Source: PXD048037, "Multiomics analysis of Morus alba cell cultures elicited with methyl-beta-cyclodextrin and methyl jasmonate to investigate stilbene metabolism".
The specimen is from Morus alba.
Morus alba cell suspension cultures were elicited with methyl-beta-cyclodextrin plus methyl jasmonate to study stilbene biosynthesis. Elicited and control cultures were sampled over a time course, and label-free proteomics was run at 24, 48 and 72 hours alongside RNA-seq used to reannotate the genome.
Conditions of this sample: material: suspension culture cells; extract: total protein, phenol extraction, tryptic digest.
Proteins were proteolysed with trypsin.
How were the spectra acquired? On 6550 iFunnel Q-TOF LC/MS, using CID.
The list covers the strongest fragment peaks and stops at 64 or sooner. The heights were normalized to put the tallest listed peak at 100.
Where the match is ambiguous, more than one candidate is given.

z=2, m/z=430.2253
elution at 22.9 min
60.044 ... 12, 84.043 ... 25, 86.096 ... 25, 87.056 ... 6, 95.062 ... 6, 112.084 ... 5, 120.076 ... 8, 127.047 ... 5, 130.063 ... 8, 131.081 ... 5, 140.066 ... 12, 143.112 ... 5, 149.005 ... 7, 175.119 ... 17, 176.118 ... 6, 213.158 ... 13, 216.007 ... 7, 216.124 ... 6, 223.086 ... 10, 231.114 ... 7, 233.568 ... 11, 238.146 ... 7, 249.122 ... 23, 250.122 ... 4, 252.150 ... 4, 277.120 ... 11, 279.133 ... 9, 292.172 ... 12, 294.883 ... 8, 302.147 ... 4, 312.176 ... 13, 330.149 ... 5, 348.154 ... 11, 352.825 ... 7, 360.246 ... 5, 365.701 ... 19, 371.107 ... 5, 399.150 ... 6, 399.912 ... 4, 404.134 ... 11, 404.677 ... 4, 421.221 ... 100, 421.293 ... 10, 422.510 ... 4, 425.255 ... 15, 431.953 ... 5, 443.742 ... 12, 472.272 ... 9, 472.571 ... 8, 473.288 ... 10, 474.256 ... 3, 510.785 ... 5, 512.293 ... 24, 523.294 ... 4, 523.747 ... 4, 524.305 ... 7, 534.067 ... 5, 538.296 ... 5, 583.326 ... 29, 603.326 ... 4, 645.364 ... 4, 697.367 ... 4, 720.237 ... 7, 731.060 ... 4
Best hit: EFASLHR
Conf.: 0.99
Alternatives: none found
PTMs: none
Theoretical neutral mass: 858.4348 Da
Matched intensity: 52%
Bonds covered: 6 of 6
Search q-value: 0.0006
Residues the ladder does not order: none
Peak annotations: 421.221 (parent-H2O++), 583.326 (y5), 86.096 (imm(L/I)), 84.043 (imm(E-H2O)), 512.293 (y4), 249.122 (a2), 365.701 (y6++), 175.119 (y1), 425.255 (y3), 312.176 (y2), 292.172 (y5++), 60.044 (imm(S)), 277.120 (b2), 348.154 (b3), 330.149 (b3-H2O)